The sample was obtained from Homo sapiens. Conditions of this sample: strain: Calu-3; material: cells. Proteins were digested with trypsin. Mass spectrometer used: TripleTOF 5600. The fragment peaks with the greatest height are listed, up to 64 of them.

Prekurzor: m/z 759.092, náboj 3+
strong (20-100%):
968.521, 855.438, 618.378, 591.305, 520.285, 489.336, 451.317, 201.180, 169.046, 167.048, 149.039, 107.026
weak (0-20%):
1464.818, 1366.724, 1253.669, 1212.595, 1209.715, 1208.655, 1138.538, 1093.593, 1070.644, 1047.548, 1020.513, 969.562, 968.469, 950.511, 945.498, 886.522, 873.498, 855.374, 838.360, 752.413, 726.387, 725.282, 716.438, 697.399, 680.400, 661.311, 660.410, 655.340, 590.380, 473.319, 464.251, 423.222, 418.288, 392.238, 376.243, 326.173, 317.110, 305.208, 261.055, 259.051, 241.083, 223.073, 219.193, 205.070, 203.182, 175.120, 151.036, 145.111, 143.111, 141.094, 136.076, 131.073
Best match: (itraq8)-AIEPPPLDAVIEAEHTLR, 0.99
Share of listed intensity explained: 29% | Backbone bonds with an ion: 10 of 17 | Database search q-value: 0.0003 | Observed mass: 2274.254 Da | Order not shown by the fragments: D8-V10, E14-L17
Assigned peaks: 175.12 -> y1, 655.34 -> y5, 726.39 -> y6, 855.44 -> y7, 968.52 -> y8, 1253.67 -> y11, 1366.72 -> y12, 950.51 -> y17^2, 376.24 -> b1, 489.34 -> b2, 618.38 -> b3, 590.38 -> a3, 326.17 -> int(PLD), 423.22 -> int(PPLD)